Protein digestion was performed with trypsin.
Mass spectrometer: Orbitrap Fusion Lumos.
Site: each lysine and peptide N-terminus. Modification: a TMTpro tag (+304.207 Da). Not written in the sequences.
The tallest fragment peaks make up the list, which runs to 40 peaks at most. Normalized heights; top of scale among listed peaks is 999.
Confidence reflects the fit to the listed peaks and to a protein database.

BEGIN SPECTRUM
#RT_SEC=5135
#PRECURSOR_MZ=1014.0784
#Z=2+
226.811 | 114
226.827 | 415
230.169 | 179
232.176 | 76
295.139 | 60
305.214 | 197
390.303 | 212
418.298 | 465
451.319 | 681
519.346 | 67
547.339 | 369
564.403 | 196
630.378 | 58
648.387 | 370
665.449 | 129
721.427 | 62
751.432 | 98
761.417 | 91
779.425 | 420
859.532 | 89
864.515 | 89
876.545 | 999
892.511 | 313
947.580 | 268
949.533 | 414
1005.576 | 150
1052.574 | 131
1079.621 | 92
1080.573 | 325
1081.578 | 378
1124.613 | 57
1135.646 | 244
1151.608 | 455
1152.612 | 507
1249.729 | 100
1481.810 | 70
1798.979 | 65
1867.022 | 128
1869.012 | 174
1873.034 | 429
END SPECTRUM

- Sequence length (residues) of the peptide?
  13 amino acid residues.

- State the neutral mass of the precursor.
  The calculation (m/z − 1.00728) × 2 returns 2026.142 Da.

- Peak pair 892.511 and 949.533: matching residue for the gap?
  Taking the difference yields 57.022, in agreement with glycine (G), residue mass 57.021.

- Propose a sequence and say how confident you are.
  1. IETMLGMAPNTLK	0.99

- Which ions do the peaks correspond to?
  - cleaved tag, 305.214
- a1, 390.303
- b1, 418.298
- y1, 451.319
- a2, 519.346
- b2, 547.339
- y2, 564.403
- b3-H2O, 630.378
- b3, 648.387
- y3, 665.449
- a4, 751.432
- b4-H2O, 761.417
- b4, 779.425
- a5, 864.515
- y5, 876.545
- b5, 892.511
- y6, 947.580
- b6, 949.533
- a7, 1052.574
- b7, 1080.573
- b7 13C, 1081.578
- y8, 1135.646
- b8, 1151.608
- b8 13C, 1152.612